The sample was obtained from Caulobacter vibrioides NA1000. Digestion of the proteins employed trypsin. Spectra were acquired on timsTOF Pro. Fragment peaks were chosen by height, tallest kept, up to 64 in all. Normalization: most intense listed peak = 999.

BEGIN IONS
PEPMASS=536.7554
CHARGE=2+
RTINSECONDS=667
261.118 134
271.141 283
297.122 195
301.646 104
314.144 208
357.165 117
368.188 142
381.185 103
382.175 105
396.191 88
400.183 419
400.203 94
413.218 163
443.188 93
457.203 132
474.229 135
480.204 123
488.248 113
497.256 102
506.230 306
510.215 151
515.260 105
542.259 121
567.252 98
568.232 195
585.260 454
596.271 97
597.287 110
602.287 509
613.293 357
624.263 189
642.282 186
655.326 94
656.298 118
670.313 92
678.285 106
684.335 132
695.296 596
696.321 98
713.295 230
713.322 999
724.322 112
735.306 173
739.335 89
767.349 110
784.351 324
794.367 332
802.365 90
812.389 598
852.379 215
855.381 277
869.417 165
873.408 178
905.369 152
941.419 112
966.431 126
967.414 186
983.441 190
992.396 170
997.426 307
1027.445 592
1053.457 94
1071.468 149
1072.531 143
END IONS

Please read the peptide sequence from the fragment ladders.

From precursor m/z 536.7554 and charge 2+, the neutral mass comes to 1071.496 Da.

y ladder as read from the C-terminus, with water plus a proton (19.018) as the base:
y(n) 261.118: +242.100 = possibly N + Q
y(n) 488.248: +227.130 = possibly A + R, or L/I + N, or Q + V
y(n) 802.365: +314.117 = a gap, left open
y(n) 873.408: +71.043 = A
Delta (MH+ - last y): 199.10 = possibly A + Q

b ions read from the N-terminal end; the starting point is a proton (1.007):
b(n) 271.141: +270.134 = possibly N + R
b(n) 400.183: +129.042 = E
b(n) 457.203: +57.020 = G
b(n) 585.260: +128.057 = Q
b(n) 713.322: +128.062 = Q
b(n) 812.389: +99.067 = V
b(n) 869.417: +57.028 = G
b(n) 983.441: +114.024 = N
MH+ minus water minus the last b ion: 71.05 = A

Putting the steps together: <199.10>AEGQQVGNA. This is not a full sequence.

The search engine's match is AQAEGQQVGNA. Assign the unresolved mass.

- AQ: calculated 199.096, observed 199.10
Calculated mass 1071.495 Da; observed 1071.496 Da.

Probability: 0.99
Assignments: 261.12 y3 | 488.25 y5 | 802.37 y8 | 873.41 y9 | 271.14 b3 | 400.18 b4 | 457.20 b5 | 585.26 b6 | 713.32 b7 | 812.39 b8 | 869.42 b9 | 983.44 b10 | 656.30 y7-NH3 | 784.35 y8-H2O | 855.38 y9-H2O | 382.18 b4-H2O | 567.25 b6-H2O | 568.23 b6-NH3 | 794.37 b8-H2O | 852.38 b9-NH3 | 966.43 b10-NH3 | 314.14 internal GQQ | 413.22 internal GQQV | 443.19 internal EGQQ